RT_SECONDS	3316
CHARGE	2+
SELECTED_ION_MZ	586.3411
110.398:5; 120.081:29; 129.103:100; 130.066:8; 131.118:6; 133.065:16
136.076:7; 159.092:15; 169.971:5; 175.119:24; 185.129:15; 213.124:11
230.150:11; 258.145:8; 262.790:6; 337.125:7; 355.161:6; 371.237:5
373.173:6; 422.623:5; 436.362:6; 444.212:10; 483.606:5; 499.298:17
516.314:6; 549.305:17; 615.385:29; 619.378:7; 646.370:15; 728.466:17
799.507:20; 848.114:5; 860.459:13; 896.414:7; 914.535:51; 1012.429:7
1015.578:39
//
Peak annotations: y1 +R at 175.119; y4 +LLD at 516.314; y5 +V at 615.385; y6 +I at 728.466; y7 +A at 799.507; y8 +D at 914.535; y9 +T at 1015.578; b2 +(cam)-VT at 258.145; b3 +D at 373.173; b4 +A at 444.212; b3-H2O at 355.161; a1 at 129.103; a2 at 230.150; int AI at 185.129
Putative IDs:
1. (cam)-VTDAIVLLDR (favoured)
Neutral mass: 1170.668 Da

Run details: The biological material was derived from Homo sapiens. For digestion, trypsin was used. Fragment spectra were generated by HCD and measured on Q Exactive.